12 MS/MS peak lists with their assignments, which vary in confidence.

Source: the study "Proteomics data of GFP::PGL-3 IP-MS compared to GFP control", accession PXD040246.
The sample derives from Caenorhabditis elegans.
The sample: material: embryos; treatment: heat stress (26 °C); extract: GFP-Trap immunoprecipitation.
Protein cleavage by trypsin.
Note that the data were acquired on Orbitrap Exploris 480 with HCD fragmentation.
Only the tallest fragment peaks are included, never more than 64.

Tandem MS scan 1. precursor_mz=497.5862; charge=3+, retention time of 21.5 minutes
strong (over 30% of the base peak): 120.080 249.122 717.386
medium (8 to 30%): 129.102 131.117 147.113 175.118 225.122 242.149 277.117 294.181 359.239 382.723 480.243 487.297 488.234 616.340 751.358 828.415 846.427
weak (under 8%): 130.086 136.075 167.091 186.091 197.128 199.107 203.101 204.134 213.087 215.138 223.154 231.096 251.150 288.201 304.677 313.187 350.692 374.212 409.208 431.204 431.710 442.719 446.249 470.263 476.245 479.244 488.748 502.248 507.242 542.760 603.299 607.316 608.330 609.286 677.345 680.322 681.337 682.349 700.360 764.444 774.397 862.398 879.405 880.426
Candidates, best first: {"HLEINPD(+57.02)HAIM(+15.99)K": "20%", "HLEINPDH(+57.02)AIM(+15.99)K": "20%"}
Ions assigned (top candidate): 129.102 y1-H2O | 130.086 y1-NH3 | 147.113 y1 | 223.154 a2 | 251.150 b2 | 442.719 y7(2+) | 507.242 b8(2+) | 542.760 b9(2+) | 607.316 b5 | 677.345 y11(2+)

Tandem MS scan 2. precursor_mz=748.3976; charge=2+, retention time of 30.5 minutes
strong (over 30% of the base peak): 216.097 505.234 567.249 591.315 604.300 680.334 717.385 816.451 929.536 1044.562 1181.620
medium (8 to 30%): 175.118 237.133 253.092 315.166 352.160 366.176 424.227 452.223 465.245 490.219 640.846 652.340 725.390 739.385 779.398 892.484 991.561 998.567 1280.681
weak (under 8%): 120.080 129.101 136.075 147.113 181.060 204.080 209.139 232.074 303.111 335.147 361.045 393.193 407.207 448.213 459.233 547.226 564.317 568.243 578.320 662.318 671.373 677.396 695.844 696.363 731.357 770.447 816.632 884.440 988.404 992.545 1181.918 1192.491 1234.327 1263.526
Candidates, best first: {"SQVHDIVLVGGS(+27.99)TR": "60%", "SQVHDIVLVGGST(+27.99)R": "30%"}
Ions assigned (top candidate): 175.118 y1 | 209.139 internal VH-CO | 216.097 b2 | 237.133 internal VH | 253.092 internal HD | 315.166 b3 | 352.160 internal VHD | 366.176 internal HDI | 424.227 a4 | 448.213 y4 | 452.223 b4 | 465.245 internal VHDI | 505.234 y5 | 567.249 b5 | 591.315 y11(2+) | 604.300 y6 | 640.846 y12(2+) | 652.340 a6 | 662.318 b6-H2O | 680.334 b6 | 696.363 y13-NH3(2+) | 717.385 y7 | 739.385 precursor-H2O(2+) | 779.398 b7 | 816.451 y8 | 892.484 b8 | 929.536 y9 | 991.561 b9 | 1044.562 y10 | 1181.620 y11 | 1280.681 y12

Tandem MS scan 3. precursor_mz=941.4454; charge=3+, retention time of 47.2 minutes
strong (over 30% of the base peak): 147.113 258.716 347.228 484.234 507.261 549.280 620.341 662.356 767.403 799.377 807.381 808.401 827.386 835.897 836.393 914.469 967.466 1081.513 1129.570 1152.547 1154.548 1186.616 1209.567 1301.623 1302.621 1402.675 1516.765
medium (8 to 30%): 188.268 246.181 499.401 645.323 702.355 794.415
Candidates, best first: {"HTGPGVLSM(+15.99)ANAGPNTN(+0.98)GSQFFLC(+57.02)TVK": "85%"}
Ions assigned: 147.113 y1 | 246.181 y2 | 347.228 y3 | 484.234 b10(2+) | 507.261 y4 | 549.280 b6 | 620.341 y5 | 662.356 b7 | 767.403 y6 | 807.381 y14(2+) | 827.386 y15-NH3(2+) | 835.897 y15(2+) | 836.393 y15(2+)+i | 914.469 y7 | 967.466 b10 | 1081.513 b11 | 1129.570 y9 | 1152.547 b12 | 1186.616 y10 | 1209.567 b13 | 1301.623 y11 | 1302.621 y11+i | 1402.675 y12

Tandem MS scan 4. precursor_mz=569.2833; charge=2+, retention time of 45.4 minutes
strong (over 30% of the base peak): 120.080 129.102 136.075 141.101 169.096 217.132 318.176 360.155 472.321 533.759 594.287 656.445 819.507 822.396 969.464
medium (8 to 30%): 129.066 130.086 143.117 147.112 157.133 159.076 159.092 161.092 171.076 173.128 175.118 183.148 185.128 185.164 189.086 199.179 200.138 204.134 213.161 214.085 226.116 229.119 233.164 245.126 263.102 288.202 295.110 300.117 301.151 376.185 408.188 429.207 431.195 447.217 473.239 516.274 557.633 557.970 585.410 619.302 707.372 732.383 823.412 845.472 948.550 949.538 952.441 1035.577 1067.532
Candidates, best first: not identified

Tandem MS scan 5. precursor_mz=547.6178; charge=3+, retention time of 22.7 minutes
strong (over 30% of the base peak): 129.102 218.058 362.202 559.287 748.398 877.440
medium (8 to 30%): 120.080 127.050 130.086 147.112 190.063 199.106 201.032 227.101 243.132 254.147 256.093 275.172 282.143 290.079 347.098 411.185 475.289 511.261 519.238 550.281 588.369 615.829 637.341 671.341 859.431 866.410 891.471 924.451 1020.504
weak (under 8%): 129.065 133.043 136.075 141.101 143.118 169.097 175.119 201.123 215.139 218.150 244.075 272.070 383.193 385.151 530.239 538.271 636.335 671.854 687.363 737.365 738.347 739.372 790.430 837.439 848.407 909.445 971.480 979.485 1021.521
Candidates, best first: {"(-18.01)-EGLELPETEEEKKK": "60%"}
Ions assigned: 129.102 y1-H2O | 130.086 y1-NH3 | 147.112 y1 | 254.147 a3 | 282.143 b3 | 383.193 a4 | 411.185 b4 | 550.281 y9-H2O(2+) | 559.287 y9(2+) | 615.829 y10(2+) | 671.341 y11-H2O(2+) | 790.430 y6 | 891.471 y7

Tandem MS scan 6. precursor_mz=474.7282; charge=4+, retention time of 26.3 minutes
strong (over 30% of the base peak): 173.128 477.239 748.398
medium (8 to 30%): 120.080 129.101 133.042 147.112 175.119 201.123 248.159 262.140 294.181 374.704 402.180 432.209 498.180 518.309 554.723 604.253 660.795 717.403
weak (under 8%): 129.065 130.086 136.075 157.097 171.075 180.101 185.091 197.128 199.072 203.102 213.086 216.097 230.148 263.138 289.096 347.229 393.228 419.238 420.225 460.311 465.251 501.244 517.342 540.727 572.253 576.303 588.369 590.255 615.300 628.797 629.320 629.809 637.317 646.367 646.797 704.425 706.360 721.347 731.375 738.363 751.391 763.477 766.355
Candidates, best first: {"M(+15.99)DKSQVHDIVLVGGSTR with a calcium ion in place of two protons (+37.947 Da); the site is not settled": "35%"}
Ions assigned: 175.119 y1 | 420.225 y4 | 477.239 y5 | 498.180 b8(2+) | 554.723 b9(2+) | 576.303 y6 | 604.253 b10(2+) | 660.795 b11(2+)

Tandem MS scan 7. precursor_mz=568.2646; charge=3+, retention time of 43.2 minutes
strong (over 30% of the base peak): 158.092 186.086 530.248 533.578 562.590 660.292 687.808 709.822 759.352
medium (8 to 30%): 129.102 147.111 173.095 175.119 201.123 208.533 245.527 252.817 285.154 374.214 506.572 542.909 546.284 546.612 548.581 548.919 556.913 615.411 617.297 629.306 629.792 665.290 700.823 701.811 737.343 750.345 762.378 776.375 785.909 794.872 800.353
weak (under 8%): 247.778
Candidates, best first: unassigned

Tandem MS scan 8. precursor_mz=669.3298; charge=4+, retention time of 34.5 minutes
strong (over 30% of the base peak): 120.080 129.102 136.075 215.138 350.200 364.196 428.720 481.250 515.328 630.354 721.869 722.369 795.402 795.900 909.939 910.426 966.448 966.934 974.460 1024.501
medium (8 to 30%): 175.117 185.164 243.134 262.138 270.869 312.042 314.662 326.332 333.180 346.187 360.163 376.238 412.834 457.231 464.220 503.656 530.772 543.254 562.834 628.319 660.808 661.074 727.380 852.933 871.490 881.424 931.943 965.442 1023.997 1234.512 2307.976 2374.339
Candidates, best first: {"KTNHFVEGGDFGNREDQIN(+0.98)NLLR": "98%"}
Ions assigned: 120.080 imm(F) | 175.117 y1 | 243.134 b6(3+) | 314.662 b5(2+) | 364.196 b6(2+) | 428.720 b7(2+) | 457.231 b8(2+) | 464.220 b4-NH3 | 481.250 b4 | 515.328 y4 | 543.254 b10(2+) | 628.319 b5 | 630.354 y5 | 721.869 y12(2+) | 722.369 y12(2+)+i | 727.380 b6 | 795.402 y13(2+) | 795.900 y13(2+)+i | 871.490 y7 | 881.424 y15(2+) | 909.939 y16(2+) | 965.442 y17-H2O(2+) | 966.448 b17(2+) | 974.460 y17(2+) | 1023.997 y18(2+) | 1024.501 y18(2+)+i

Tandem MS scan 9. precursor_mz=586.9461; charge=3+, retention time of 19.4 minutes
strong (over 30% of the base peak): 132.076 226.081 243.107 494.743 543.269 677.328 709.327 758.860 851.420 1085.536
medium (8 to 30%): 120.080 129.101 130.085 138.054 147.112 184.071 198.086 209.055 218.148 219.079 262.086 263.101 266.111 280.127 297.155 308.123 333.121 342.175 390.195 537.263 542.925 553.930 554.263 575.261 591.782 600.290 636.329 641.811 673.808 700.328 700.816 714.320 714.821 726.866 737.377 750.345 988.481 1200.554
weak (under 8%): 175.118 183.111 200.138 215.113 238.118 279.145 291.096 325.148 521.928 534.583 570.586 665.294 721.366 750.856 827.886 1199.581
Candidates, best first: {"NQVAM(+15.99)NPHNTVFD(+57.02)AK": "90%"}
Ions assigned: 120.080 imm(F) | 129.101 y1-H2O | 130.085 y1-NH3 | 147.112 y1 | 200.138 y2-H2O | 215.113 a2 | 218.148 y2 | 219.079 internal AM(+15.99) | 226.081 b2-NH3 | 243.107 b2 | 262.086 internal M(+15.99)N | 325.148 b3-NH3 | 333.121 internal AM(+15.99)N | 342.175 b3 | 390.195 y3 | 494.743 y8(2+) | 537.263 y4 | 543.269 y9(2+) | 591.782 y10-NH3(2+) | 600.290 y10(2+) | 636.329 y5 | 641.811 y11-CH4SO(2+) | 665.294 y11-NH3(2+) | 673.808 y11(2+) | 677.328 y12-CH4SO(2+) | 700.816 y12-NH3(2+) | 709.327 y12(2+) | 726.866 y13-CH4SO(2+) | 737.377 y6 | 750.345 y13-NH3(2+) | 758.860 y13(2+) | 851.420 y7 | 988.481 y8 | 1085.536 y9 | 1199.581 y10

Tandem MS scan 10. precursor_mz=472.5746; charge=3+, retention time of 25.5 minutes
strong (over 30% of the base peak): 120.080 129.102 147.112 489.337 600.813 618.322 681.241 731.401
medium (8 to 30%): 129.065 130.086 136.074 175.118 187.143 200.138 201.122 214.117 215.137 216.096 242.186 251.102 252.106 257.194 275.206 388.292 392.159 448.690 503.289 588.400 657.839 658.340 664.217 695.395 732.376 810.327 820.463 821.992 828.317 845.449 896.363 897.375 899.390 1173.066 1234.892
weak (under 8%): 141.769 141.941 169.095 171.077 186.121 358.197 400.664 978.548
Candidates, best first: {"TNAENEFVTIKK, carrying a sodium ion in place of a proton (+21.982 Da) at an undetermined site": "90%"}
Ions assigned: 120.080 imm(F) | 129.102 y1-H2O | 130.086 y1-NH3 | 147.112 y1 | 187.143 internal TI-CO | 201.122 internal VT | 215.137 internal TI | 216.096 b2 | 242.186 internal IK | 257.194 y2-H2O | 275.206 y2 | 388.292 y3 | 489.337 y4 | 588.400 y5 | 600.813 y10(2+) | 657.839 y11(2+) | 658.340 y11(2+)+i | 664.217 b6-NH3 | 681.241 b6 | 828.317 b7 | 978.548 y8

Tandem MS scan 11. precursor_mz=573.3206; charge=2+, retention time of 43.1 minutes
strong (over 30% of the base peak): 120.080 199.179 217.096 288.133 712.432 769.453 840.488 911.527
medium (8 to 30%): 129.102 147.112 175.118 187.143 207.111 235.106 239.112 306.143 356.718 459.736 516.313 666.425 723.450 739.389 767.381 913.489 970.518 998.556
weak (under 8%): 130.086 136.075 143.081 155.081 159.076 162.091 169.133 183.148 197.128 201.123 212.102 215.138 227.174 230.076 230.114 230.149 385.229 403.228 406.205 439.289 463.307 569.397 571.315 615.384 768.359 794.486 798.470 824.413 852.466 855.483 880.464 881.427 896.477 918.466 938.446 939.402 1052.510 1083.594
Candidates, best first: {"FSAAGPVLS(+27.99)IR": "90%"}
Ions assigned: 120.080 imm(F) | 143.081 internal AA | 155.081 internal GP | 159.076 internal SA | 169.133 internal PV-CO | 175.118 y1 | 197.128 internal PV | 207.111 a2 | 212.102 internal SAA-H2O | 217.096 b2-H2O | 230.114 internal SAA | 235.106 b2 | 288.133 b3-H2O | 306.143 b3 | 356.718 y6(2+) | 385.229 y7(2+) | 403.228 y3 | 516.313 y4 | 615.384 y5 | 712.432 y6 | 769.453 y7 | 840.488 y8 | 911.527 y9 | 998.556 y10

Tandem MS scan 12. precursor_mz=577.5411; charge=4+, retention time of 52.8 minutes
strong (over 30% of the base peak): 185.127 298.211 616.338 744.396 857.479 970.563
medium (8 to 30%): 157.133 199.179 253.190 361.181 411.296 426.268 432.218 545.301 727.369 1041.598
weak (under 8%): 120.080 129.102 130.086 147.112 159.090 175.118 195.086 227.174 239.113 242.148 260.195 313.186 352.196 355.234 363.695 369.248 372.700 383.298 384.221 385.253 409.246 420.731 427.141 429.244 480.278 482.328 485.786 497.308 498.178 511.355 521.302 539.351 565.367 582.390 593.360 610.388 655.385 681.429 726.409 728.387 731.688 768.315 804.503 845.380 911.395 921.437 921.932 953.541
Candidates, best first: {"Q(+0.98)EPMVRHEAGEALGAIADPSVK with an M+1 precursor": "70%"}
Ions assigned: 129.102 y1-H2O | 130.086 y1-NH3 | 147.112 y1 | 355.234 internal LGAI | 420.731 y9-NH3(2+) | 429.244 y9(2+) | 485.786 y10(2+) | 521.302 y11(2+) | 545.301 y5 | 616.338 y6 | 857.479 y9 | 953.541 y10-NH3 | 970.563 y10 | 1041.598 y11